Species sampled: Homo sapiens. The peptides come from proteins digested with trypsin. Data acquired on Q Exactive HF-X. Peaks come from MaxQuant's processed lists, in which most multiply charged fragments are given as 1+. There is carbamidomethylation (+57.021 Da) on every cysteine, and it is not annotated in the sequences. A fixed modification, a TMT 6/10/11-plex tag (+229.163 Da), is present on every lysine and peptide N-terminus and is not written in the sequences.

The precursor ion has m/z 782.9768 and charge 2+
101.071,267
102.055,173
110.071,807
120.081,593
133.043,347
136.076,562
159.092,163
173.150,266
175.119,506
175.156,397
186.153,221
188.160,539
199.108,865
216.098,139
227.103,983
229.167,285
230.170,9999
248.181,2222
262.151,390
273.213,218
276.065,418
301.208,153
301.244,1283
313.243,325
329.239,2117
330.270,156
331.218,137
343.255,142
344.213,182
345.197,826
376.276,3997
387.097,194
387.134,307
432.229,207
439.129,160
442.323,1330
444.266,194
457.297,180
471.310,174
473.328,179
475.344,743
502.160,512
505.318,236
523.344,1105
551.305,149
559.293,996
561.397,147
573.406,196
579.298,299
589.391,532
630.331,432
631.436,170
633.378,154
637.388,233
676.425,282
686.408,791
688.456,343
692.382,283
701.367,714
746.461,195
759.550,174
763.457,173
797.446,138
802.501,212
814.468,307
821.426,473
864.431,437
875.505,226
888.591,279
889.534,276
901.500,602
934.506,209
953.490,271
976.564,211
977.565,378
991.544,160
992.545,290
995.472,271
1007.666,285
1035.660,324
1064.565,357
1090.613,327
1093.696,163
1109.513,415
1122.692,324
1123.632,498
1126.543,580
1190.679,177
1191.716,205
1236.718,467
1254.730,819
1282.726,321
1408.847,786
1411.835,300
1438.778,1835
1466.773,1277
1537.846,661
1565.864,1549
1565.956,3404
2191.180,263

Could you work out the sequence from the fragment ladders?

The precursor has m/z 782.9768 and charge 2+, which gives a neutral mass of 1563.939 Da.

The y ions, taken from the C-terminus, build up from water plus a proton (19.018):
y1 376.276: +357.258 = K(+229.16)
y2 475.344: +99.068 = V
y(n) 631.436: +156.092 = a gap, perhaps R, or G + V
y(n) 688.456: +57.020 = G
y(n) 802.501: +114.045 = N
y(n) 889.534: +87.033 = S
y(n) 976.564: +87.030 = S
y(n) 1123.632: +147.068 = F
y(n) 1236.718: +113.086 = L/I
Delta mass, final y ion to intact peptide (MH+): 328.23 = V with the terminal +229.16

With a proton (1.007) as the starting point, the b ladder from the N-terminus reads:
b1 329.239: +328.232 = V with the terminal +229.16
b2 442.323: +113.084 = L/I
b3 589.391: +147.068 = F
b4 676.425: +87.034 = S
b5 763.457: +87.032 = S
b(n) 991.544: +228.087 = a gap, perhaps M + P, or N + N
b(n) 1090.613: +99.069 = V
What remains between the final b ion and the whole peptide (MH+, less water)? 456.32 = a gap, perhaps K(+229.16) + V

Across the two ladders, b 991.544 to the complement of y 631.436: 57.03 = G

The spectrum matches VLFSSNGGVVK, whose calculated mass is 1563.939 Da. The masses do not tell L from I, so that choice is not read from the ladders.

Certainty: confident, 99%
Peak labels: 120.08 [imm. F]; 230.17 [intact tag]; 301.24 [a1]; 329.24 [b1]; 376.28 [y1]; 442.32 [b2]; 475.34 [y2]; 561.40 [a3]; 589.39 [b3]; 631.44 [y4]; 676.43 [b4]; 688.46 [y5]; 763.46 [b5]; 802.50 [y6]; 889.53 [y7]; 976.56 [y8]; 991.54 [b8]; 1090.61 [b9]; 1123.63 [y9]; 1236.72 [y10]